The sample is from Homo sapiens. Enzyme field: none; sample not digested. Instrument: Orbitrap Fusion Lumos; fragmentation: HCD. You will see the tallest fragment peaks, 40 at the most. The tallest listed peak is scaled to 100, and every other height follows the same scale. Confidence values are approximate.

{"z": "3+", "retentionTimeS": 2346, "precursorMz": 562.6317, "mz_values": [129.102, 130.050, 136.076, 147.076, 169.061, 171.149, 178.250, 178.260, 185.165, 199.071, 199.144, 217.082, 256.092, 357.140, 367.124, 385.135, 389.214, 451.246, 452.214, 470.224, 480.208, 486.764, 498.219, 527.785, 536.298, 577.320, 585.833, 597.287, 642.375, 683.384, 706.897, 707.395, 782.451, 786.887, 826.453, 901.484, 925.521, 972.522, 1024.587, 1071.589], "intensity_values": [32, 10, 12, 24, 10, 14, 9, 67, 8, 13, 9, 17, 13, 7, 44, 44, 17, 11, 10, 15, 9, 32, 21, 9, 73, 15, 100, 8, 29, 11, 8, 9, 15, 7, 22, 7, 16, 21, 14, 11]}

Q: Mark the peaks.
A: 130.05 y1-NH3, 147.08 y1, 169.06 b2-H2O, 171.15 VV-CO internal, 199.07 SE-H2O internal, 199.14 VV internal, 217.08 SE internal, 256.09 b3-H2O, 385.14 b4-H2O, 389.21 y3, 451.25 y8^2, 486.76 y9^2, 498.22 b5-H2O, 527.79 y10-NH3^2, 536.30 y10^2, 577.32 y11-NH3^2, 585.83 y11^2, 597.29 b6-H2O, 642.38 y12^2, 706.90 y13^2, 707.40 y13^2 M+1, 826.45 y7-H2O, 901.48 y8, 972.52 y9, 1071.59 y10

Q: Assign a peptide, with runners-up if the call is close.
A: EGSEIVVAGRIADNKQ (confidence 99%)

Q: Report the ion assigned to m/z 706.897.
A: That's y13^2 at m/z 706.897, in other words the last 13 residues (EIVVAGRIADNKQ), charge 2+.

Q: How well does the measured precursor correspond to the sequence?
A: The deviation from the calculated m/z of 562.6321 is -0.7 ppm.

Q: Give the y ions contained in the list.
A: y1, y3, y8, y9, y10, y11, y12 and y13.